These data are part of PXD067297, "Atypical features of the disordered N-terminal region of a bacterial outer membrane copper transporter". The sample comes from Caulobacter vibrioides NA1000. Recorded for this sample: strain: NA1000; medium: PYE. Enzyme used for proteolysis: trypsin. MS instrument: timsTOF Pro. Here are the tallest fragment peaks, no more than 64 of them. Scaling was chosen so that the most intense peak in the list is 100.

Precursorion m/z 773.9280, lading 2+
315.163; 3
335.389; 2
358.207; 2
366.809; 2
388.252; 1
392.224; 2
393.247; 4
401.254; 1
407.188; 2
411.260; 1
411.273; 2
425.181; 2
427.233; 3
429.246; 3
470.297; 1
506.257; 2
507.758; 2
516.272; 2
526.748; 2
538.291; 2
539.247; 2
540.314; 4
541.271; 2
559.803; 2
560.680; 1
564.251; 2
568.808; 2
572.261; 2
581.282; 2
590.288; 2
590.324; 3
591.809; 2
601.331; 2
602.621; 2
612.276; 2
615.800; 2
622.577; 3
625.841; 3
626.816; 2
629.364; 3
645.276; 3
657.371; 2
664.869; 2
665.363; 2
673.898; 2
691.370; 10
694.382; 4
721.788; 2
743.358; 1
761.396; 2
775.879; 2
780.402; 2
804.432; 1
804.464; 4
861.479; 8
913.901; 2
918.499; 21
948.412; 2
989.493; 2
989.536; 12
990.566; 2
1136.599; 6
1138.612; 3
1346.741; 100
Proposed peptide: SIPLFAGGLTTSQVR [0.99]
Calculated mass: 1545.8515 Da
Error: -6.5 ppm
Explained intensity: 68%
Bonds covered: 8 of 14
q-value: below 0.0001
Source protein: Type I secretion outer membrane protein rsaFb (rsaFb, A0A0H3C7S5)
Location: 313-327
Measured neutral mass: 1545.841 Da
Cleavage: one end was not made by the enzyme
Residues whose order the peaks leave open: S1-I2, P3-L4, T11-R15
Matched peaks:
590.324  y5
691.370  y6
804.464  y7
861.479  y8
918.499  y9
989.536  y10
1136.599  y11
568.808  y11 2+
1346.741  y13
411.260  b4
629.364  b6
559.803  y11-H2O 2+
664.869  y13-H2O 2+
665.363  y13-NH3 2+
393.247  b4-H2O
540.314  b5-H2O
315.163  internal SQV
429.246  internal PLFA